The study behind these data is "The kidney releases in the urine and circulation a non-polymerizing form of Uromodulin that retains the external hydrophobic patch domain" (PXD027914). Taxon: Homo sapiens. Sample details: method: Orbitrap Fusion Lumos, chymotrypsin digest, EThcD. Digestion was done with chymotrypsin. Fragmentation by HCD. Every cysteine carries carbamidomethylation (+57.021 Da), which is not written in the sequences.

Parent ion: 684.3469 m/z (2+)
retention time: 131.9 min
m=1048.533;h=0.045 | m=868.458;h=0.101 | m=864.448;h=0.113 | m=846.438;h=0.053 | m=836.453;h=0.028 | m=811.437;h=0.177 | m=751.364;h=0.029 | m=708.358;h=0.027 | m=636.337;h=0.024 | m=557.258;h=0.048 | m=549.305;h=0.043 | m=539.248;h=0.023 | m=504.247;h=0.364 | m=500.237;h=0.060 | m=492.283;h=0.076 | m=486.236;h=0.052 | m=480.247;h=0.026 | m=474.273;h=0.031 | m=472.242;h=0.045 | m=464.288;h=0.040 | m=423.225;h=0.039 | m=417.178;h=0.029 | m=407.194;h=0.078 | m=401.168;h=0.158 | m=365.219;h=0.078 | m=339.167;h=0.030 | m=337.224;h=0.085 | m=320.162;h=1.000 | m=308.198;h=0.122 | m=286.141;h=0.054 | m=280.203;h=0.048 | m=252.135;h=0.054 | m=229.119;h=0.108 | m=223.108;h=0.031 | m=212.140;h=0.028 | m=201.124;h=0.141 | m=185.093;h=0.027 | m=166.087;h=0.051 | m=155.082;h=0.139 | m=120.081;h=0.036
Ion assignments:
166.087,y1
223.108,y2
320.162,y3
407.194,y4
504.247,y5
811.437,y8
868.458,y9
229.119,b2
286.141,b3
401.168,b4
500.237,b5
557.258,b6
751.364,b8
864.448,b9
1048.533,b11
486.236,y5-H2O
539.248,b6-H2O
846.438,b9-H2O
201.124,a2
472.242,a5
836.453,a9
155.082,internal GP
185.093,internal PS
252.135,internal GPP
308.198,internal PPI
339.167,internal PSPG
365.219,internal GPPI
492.283,internal PPIPS
549.305,internal PIPSPG
120.081,immonium F
Assignment: DLGDVGPPIPSPGF (confident, 99%)
Monoisotopic mass: 1366.6769 Da | Mass error: +1.7 ppm | Cleavages seen: 11 of 13 | Organism: Homo sapiens | Cleavage: one end was not made by the enzyme | Stretches of unproven order: D1-L2